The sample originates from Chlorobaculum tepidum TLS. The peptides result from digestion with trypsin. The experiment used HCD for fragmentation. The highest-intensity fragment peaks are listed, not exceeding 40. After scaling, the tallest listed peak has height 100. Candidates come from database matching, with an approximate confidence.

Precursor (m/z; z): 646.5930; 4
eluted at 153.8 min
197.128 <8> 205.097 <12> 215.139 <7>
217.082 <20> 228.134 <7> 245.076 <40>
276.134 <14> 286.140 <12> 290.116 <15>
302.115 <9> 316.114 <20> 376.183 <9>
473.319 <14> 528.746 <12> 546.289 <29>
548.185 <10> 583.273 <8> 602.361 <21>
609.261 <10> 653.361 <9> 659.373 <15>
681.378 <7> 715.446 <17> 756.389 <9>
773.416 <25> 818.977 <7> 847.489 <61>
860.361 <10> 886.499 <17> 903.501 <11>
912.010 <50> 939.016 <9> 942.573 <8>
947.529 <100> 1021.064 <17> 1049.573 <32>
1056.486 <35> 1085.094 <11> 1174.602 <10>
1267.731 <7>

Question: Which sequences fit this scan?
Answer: AVDEAGFAEGNVRPVENLLEAVKR
Reliability: near certain, 99%

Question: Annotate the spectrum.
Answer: {"197.128": "internal PV", "205.097": "internal GF", "217.082": "internal DE-CO", "228.134": "internal NL", "245.076": "internal DE", "276.134": "internal AGF", "286.140": "b3", "316.114": "internal DEA", "473.319": "y4", "602.361": "y5", "715.446": "y6", "818.977": "y14(2+)", "847.489": "y15(2+)", "903.501": "y16-NH3(2+)", "912.010": "y16(2+)", "939.016": "y17-NH3(2+)", "942.573": "y8", "947.529": "y17(2+)", "1021.064": "y18(2+)", "1049.573": "y19(2+)", "1085.094": "y20(2+)", "1267.731": "y11"}

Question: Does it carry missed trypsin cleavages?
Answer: Missed after K23; count 1.